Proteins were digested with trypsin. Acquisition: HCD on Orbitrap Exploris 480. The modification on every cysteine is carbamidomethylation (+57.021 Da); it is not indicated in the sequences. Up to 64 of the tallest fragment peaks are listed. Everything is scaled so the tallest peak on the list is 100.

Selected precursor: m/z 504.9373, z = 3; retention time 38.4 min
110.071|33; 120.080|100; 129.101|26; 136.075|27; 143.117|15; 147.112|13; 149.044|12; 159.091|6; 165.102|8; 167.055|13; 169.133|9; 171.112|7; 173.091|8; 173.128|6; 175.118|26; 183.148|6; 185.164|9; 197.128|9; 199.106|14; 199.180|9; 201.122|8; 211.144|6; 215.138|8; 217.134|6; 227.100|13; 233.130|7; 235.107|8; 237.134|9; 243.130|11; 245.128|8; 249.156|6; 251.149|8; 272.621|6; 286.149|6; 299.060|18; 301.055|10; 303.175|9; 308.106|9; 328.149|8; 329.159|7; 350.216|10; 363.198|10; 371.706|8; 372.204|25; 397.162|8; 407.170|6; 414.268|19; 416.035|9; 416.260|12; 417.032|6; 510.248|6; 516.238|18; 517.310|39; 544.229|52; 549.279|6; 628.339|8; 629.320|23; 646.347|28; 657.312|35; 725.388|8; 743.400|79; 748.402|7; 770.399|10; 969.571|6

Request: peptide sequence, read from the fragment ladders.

The neutral mass of the precursor (m/z 504.9373, 3+) is 1511.790 Da.

The y ladder begins at 19.018 (water plus a proton) and is read from the C-terminus:
y1 175.118: +156.100 = R
y2 303.175: +128.057 = Q
y3 416.260: +113.085 = L/I
y4 517.310: +101.050 = T
y5 646.347: +129.037 = E
y6 743.400: +97.053 = P
y8 969.571: +226.171 = a mass that would fit L/I + L/I
Remaining mass between the last y ion and MH+: 543.23 = an open gap

The b ladder begins at 1.007 (a proton) and is read from the N-terminus:
b2 308.106: +307.099 = a gap that may be C(+57.02) + F (this step gives no order)
b3 407.170: +99.064 = V
b4 544.229: +137.059 = H
b5 657.312: +113.083 = L/I
b6 770.399: +113.087 = L/I

The steps fix <gap 307.099>VHLLPETLQR, where a mass stands for residues that they leave open. L = Leu or Ile.

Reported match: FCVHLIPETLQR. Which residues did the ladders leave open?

FC[+57.0215] weighs 307.099, for the gap of 307.099.
Calculated mass 1511.792 Da; observed 1511.790 Da.

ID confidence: 99%
Identified fragments:
110.071: Imm-H
120.080: Imm-F
175.118: y1
183.148: internal IP-CO
197.128: internal TL-H2O
199.106: internal PE-CO
211.144: internal IP
215.138: internal TL
227.100: internal PE
237.134: internal VH
251.149: internal HL
272.621: b4(2+)
286.149: y2-NH3
303.175: y2
308.106: b2
328.149: internal PET
329.159: b5(2+)
350.216: internal VHL
363.198: y6-H2O(2+)
372.204: y6(2+)
397.162: internal CVH
407.170: b3
416.260: y3
510.248: internal CVHL
516.238: a4
517.310: y4
544.229: b4
549.279: b9(2+)
628.339: y5-H2O
629.320: y5-NH3
646.347: y5
657.312: b5
725.388: y6-H2O
743.400: y6
770.399: b6
969.571: y8